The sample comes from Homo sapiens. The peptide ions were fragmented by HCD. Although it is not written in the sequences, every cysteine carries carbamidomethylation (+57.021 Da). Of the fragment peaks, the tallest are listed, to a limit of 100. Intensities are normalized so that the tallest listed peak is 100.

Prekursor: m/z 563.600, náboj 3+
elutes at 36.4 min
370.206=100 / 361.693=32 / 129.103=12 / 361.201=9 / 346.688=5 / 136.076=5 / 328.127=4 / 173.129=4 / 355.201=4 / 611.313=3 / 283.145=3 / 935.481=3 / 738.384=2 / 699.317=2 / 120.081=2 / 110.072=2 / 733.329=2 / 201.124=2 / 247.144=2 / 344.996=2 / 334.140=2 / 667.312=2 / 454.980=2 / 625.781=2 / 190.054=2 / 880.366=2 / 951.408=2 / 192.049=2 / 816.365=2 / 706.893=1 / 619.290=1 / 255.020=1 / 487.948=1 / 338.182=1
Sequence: KYFADLAM(+15.99)NYKHGD
Conf.: good, 90%
Modified residues: oxidation on M8
Intensity explained: 14%
Bond coverage: 7 of 13
Annotated peaks:
ion	m/z
imm(H)	110.072
imm(F)	120.081
imm(Y)	136.076
y3	328.127
y5	619.290
y11^2	625.781
y12-CH4SO^2	667.312
y12^2	699.317
y6	733.329
b6	738.384
y7-CH4SO	816.365
y7	880.366
y8	951.408